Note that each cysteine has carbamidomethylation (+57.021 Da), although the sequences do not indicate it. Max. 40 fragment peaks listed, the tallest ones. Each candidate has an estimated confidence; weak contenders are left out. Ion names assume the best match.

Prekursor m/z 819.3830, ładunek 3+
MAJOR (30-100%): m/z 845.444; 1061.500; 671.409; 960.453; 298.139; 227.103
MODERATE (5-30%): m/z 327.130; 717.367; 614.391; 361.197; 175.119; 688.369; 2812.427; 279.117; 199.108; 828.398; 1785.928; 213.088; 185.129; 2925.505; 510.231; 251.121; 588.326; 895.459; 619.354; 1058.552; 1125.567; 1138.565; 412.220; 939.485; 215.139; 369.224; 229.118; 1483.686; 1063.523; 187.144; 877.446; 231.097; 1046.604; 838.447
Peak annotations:
  175.119 y1+
  361.197 y2+
  588.326 y4+
  717.367 y5+
  960.453 y7+
  1061.500 y8+
  279.117 b2+
  828.398 y6-NH3+
  1483.686 y12-NH3+
  251.121 a2+
  327.130 int(PDN)
Proposed peptide: FMVQTMFAPDNITDQENLWR (90%)
PTMs: none
Chemical formula: C109H162N28O33S2
Error: -1.2 ppm
Bond coverage: 7 of 19
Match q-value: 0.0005
Source protein: MSP domain-containing protein (NEMVEDRAFT_v1g111113, A7SAN7)
Position in protein: 88-107
Stretches of unproven order: F1-M2, V3-I12, D14-Q15, N17-L18

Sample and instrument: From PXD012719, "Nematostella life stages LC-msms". Taxon: Nematostella vectensis. Cleavage enzyme: trypsin. Instrument | Q Exactive. The peak lists were processed by MaxQuant, which moves fragments of known charge to their 1+ m/z.